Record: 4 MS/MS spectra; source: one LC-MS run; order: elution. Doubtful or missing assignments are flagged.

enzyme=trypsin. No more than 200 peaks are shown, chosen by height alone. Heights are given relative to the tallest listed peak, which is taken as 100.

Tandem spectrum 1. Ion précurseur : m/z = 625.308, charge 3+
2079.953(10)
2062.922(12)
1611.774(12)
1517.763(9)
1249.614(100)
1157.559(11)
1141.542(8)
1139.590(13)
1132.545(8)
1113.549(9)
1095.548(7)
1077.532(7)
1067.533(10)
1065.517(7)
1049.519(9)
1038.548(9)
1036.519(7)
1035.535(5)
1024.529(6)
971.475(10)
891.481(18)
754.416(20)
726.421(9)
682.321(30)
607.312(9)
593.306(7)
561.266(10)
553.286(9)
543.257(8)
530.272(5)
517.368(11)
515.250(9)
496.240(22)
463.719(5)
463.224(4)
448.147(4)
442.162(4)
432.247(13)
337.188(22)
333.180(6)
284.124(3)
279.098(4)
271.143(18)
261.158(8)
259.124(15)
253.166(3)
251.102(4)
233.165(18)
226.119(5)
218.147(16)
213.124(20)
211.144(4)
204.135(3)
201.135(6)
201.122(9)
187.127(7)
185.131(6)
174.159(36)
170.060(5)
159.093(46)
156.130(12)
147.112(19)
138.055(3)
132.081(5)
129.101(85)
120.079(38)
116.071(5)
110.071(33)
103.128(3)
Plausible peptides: no confident match
Observed mass: 1872.902 Da

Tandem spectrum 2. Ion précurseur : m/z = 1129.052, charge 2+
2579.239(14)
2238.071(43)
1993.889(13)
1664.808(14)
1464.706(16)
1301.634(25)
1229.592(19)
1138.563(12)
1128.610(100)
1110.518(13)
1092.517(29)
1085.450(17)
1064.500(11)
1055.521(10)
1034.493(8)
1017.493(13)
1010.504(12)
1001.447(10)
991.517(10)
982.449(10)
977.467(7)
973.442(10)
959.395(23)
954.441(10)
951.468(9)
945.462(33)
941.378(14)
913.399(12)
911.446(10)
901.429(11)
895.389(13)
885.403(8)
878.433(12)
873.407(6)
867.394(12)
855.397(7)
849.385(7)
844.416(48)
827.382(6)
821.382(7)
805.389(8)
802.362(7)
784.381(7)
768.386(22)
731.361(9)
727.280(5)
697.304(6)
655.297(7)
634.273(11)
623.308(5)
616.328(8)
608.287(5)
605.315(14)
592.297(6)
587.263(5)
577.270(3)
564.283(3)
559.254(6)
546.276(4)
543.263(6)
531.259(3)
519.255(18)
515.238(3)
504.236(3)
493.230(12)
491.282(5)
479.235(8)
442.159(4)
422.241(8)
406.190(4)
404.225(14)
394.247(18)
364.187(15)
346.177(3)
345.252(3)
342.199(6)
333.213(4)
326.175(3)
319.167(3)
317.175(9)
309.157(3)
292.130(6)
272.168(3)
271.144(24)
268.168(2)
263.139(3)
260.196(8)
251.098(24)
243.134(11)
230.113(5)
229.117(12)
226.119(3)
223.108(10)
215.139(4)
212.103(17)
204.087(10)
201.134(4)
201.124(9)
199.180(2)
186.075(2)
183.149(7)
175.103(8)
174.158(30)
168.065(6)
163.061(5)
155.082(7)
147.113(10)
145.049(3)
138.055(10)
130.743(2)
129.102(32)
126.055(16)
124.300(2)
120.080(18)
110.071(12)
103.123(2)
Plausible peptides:
  SYLEVAQYYQEIYNSASVK selected as M+2: secure
Modified residues: none | Matched intensity: 19% | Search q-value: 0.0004 | Observed mass: 2256.089 Da (M+2 peak)
Peaks accounted for: 129.10 [y1-H2O], 1301.63 [y11], 251.10 [b2], 768.39 [y7], 1464.71 [y12], 364.19 [b3], 605.32 [y6], 493.23 [b4], 1138.56 [y10], 1010.50 [y9], 954.44 [b8], 223.11 [a2], 147.11 [y1], 592.30 [b5], 873.41 [y15-NH3²⁺], 491.28 [y5], 333.21 [y3], 346.18 [b3-H2O]

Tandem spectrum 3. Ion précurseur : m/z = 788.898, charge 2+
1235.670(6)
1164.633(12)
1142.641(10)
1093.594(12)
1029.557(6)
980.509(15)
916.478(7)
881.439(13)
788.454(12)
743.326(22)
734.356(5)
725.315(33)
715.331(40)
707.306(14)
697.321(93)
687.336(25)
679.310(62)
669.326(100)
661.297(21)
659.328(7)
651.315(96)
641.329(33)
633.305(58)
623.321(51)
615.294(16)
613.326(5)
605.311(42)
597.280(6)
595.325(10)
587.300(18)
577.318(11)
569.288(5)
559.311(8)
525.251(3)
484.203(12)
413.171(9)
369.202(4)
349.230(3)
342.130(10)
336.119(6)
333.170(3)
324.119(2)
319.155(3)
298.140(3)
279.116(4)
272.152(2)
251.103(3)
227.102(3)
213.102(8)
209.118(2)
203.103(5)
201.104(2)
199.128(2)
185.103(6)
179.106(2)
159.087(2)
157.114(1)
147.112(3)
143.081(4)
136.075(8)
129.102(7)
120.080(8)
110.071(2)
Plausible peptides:
  DPEAAIVFIN(-nh3)DYVK: outside chance
Observed mass: 1575.781 Da
Peaks accounted for: 980.51 [y8], 881.44 [y7], 484.20 [b5], 1093.59 [y9], 1164.63 [y10], 342.13 [b3], 413.17 [b4], 136.08 [Y immonium], 120.08 [F immonium], 129.10 [y1-H2O], 597.28 [b6], 1235.67 [y11], 147.11 [y1], 324.12 [b3-H2O]

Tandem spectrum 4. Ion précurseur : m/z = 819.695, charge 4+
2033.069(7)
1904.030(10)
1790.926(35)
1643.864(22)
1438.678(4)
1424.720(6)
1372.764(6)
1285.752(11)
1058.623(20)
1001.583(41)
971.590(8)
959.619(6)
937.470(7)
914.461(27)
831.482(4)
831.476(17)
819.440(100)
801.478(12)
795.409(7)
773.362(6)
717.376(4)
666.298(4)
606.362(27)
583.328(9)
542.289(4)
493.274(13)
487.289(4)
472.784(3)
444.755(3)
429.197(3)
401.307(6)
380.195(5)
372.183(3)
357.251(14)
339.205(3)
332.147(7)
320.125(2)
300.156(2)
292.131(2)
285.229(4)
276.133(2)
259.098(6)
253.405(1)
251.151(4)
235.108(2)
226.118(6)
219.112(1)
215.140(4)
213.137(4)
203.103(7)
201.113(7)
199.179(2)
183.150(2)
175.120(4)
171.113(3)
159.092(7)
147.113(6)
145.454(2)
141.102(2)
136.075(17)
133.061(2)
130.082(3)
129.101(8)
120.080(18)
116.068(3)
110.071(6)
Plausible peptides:
  LHEILPQLGIEEIFGDN(deam)ANLSGITNTKPLK: probable
Modified residues: deamidation on N17 | Matched intensity: 52% | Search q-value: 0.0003 | Observed mass: 3274.751 Da
Peaks accounted for: 1001.58 [b9], 1790.93 [y17], 606.36 [b5], 1643.86 [y16], 1058.62 [y10], 120.08 [F immonium], 831.48 [b7], 357.25 [y3], 493.27 [b4], 801.48 [y7], 1285.75 [y12], 1904.03 [y18], 129.10 [y1-H2O], 971.59 [y9], 2033.07 [y19], 226.12 [internal PQ], 1372.76 [b12], 110.07 [H immonium], 147.11 [y1], 380.20 [b3], 215.14 [internal IT], 251.15 [b2], 171.11 [internal LG], 429.20 [internal GIEE], 472.78 [b8²⁺], 339.21 [internal LPQ], 320.13 [internal FGD], 300.16 [internal GIE]